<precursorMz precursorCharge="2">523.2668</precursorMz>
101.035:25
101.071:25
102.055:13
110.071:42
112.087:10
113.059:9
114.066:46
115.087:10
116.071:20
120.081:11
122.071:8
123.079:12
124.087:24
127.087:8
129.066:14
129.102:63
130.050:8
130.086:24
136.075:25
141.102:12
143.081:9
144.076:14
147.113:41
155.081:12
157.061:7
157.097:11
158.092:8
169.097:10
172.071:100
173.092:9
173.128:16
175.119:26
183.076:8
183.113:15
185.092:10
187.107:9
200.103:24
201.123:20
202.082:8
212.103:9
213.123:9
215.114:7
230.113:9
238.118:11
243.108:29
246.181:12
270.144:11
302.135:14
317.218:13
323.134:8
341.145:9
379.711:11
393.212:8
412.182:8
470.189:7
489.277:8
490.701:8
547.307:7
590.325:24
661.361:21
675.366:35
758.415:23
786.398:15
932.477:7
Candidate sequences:
#1 [+43.0058]-GAAQGATEAVK (prob. 85%)
#2 other (prob. 15%)
Chemical formula: C42H72N14O17 | Intensity explained: 42% | Stretches of unproven order: G5-A6, T7-E8
What each peak is: 172.07 b2, 129.10 y1-H2O, 147.11 y1, 675.37 y7, 243.11 b3, 101.07 immonium Q, 101.04 b1, 130.09 y1-NH3, 786.40 y8-NH3, 144.08 a2, 302.14 int(ATE), 102.06 immonium E, 317.22 y3, 246.18 y2, 212.10 int(GAT-H2O), 230.11 int(GAT), 393.21 y8-H2O^2, 215.11 a3, 547.31 y5

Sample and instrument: The digestion used trypsin.